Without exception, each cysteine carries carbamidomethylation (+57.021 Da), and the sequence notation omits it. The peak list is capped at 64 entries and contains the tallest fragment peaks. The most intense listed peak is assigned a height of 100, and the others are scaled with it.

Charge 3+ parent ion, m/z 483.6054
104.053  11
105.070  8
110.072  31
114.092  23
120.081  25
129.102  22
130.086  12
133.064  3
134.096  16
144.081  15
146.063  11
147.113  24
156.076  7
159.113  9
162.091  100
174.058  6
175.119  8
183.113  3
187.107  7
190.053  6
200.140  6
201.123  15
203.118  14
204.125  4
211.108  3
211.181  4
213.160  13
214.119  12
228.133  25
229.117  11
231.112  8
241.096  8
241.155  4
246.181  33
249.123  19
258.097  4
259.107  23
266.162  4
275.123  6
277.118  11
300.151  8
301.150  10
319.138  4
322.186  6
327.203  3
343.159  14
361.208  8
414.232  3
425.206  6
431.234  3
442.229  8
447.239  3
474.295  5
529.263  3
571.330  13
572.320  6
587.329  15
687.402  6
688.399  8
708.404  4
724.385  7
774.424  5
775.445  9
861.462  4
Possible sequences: no reliable match
Measured neutral mass: 1447.794 Da

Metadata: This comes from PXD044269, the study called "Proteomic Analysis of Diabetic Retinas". Biological source: Mus musculus. Experimental condition: strain: C57BL/6J; material: retina; extract: global proteome (no glycan enrichment). The protease here was trypsin. The spectra come from LTQ Orbitrap Velos, and fragmentation was by HCD.